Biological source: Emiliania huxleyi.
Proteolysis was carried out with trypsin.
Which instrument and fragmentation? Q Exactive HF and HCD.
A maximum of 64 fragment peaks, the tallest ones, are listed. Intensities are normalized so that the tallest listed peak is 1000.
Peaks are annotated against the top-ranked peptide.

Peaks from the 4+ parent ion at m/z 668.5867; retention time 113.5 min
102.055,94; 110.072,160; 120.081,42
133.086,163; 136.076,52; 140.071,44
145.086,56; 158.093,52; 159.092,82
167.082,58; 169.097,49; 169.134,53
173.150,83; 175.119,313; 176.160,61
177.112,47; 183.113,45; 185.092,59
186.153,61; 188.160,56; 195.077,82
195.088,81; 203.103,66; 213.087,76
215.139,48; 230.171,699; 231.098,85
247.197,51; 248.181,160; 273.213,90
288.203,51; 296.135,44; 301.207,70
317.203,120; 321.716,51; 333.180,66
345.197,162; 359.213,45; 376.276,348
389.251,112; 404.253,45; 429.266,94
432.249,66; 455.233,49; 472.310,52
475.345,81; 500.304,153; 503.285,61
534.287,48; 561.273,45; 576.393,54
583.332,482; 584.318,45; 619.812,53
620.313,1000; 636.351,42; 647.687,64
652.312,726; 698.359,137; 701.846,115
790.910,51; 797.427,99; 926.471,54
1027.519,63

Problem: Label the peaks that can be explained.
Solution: 175.119 y1 +R, 288.203 y2 +L, 389.251 y3 +T, 583.332 y5 +GH, 698.359 y6 +D, 797.427 y7 +V, 926.471 y8 +E, 1027.519 y9 +T, 345.197 b1 +(+229.16)-D, 652.312 b10++, 701.846 b11++ +V, 158.093 y1-NH3, 317.203 a1, 296.135 internal GHT, 102.055 imm E, 110.072 imm H, 230.171 tag ion

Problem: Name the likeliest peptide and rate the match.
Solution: (+229.16)-DM(+15.99)GRPVTEGDVIETEVDGHTLR (0.99)

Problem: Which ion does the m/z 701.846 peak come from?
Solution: The peak at m/z 701.846 belongs to b11++, i.e. the first 11 residues (DMGRPVTEGDV), charge 2+.

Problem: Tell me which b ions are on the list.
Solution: b1, b10 and b11.